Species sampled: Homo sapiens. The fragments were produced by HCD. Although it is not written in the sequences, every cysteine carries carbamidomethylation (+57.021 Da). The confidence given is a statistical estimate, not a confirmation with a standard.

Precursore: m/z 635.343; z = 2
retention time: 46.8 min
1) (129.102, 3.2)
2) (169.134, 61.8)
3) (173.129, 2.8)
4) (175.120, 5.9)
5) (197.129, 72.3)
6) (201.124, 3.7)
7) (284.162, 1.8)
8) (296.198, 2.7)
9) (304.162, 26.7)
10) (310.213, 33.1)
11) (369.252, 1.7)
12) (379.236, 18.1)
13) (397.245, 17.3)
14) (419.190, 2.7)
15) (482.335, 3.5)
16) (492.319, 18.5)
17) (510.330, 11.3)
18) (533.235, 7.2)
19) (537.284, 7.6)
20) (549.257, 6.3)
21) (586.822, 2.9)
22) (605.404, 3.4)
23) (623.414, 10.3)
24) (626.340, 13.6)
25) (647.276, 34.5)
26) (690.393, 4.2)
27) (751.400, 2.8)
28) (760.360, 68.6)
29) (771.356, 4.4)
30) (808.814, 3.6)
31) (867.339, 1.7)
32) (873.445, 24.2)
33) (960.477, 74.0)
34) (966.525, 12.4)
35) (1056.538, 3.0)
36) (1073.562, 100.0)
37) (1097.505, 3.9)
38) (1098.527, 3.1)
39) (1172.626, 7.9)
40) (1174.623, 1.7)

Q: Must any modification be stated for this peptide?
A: Nope.

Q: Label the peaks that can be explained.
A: 175.120 -> y1+ +R; 304.162 -> y2+ +E; 419.190 -> y3+ +D; 533.235 -> y4+ +N; 647.276 -> y5+ +N; 760.360 -> y6+ +L; 873.445 -> y7+ +I; 960.477 -> y8+ +S; 1073.562 -> y9+ +L; 537.284 -> y9++; 1172.626 -> y10+ +V; 586.822 -> y10++; 197.129 -> b2+ +PV; 310.213 -> b3+ +L; 397.245 -> b4+ +S; 510.330 -> b5+ +I; 623.414 -> b6+ +L; 966.525 -> b9+ +NND; 1056.538 -> y9-NH3+; 379.236 -> b4-H2O+; 492.319 -> b5-H2O+; 605.404 -> b6-H2O+; 169.134 -> a2+; 369.252 -> a4+; 482.335 -> a5+; 626.340 -> parent-H2O++; 173.129 -> int. LS-CO; 201.124 -> int. LS

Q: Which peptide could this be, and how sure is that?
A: PVLSILNNDER - 99%

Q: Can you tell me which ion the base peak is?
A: It is y9+ at m/z 1073.562: the last 9 residues (LSILNNDER), charge 1+.

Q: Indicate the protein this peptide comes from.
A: Mini-chromosome maintenance complex-binding protein (MCMBP, Q9BTE3), residues 266 to 276.

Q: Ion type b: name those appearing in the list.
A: b2, b3, b4, b5, b6 and b9.